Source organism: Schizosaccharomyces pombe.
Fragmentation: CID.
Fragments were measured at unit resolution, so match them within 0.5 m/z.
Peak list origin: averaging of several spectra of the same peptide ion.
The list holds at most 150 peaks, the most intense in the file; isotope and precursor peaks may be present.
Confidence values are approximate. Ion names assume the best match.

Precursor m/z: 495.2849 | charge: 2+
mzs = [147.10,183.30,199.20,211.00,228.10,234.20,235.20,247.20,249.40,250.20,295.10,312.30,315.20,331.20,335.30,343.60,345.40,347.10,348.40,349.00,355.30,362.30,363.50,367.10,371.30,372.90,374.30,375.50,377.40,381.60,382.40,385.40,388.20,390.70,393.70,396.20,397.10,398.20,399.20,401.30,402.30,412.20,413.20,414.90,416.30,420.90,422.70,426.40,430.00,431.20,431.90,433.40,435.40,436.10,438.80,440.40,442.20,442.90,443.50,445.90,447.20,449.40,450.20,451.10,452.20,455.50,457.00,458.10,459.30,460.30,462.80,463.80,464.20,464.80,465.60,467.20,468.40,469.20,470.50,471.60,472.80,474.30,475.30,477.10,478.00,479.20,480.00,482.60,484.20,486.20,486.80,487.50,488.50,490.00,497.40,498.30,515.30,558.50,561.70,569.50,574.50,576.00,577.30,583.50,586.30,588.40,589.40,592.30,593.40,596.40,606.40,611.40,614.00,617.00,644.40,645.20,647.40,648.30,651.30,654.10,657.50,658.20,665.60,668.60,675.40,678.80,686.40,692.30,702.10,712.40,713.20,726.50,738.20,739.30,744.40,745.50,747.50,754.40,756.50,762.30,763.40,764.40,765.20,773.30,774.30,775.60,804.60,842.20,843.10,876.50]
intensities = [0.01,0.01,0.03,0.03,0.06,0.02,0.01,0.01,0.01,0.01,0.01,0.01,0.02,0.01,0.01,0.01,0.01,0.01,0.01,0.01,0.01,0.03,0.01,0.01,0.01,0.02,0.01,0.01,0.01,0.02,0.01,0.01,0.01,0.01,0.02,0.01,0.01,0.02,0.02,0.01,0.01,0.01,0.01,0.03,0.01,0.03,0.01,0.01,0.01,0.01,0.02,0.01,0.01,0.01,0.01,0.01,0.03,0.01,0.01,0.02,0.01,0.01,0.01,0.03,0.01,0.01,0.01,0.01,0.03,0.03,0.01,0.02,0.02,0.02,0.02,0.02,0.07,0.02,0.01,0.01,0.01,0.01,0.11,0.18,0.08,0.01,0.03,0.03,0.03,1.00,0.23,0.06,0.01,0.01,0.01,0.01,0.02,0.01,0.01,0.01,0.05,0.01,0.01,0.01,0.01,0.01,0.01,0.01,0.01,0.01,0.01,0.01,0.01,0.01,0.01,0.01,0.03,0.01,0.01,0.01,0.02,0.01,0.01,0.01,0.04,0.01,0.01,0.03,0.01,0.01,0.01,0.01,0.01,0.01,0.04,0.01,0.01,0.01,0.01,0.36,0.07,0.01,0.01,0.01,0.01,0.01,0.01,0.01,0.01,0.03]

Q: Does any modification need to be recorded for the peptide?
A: No.

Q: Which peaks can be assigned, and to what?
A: 362.30: y3, 475.30: y4, 574.50: y5, 675.40: y6, 762.30: y7, 876.50: y8, 228.10: b2, 515.30: b5, 657.50: y6-H2O, 744.40: y7-H2O, 211.00: b2-NH3, 398.20: b4-H2O, 486.20: parent-H2O^2+, 745.50: y7-H2O iso1, 763.40: y7 iso1

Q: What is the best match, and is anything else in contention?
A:
* LNSTVIQSK (high, 99%)

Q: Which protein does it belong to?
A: General negative regulator of transcription subunit 3 (not3, O13870), residues 418 to 426.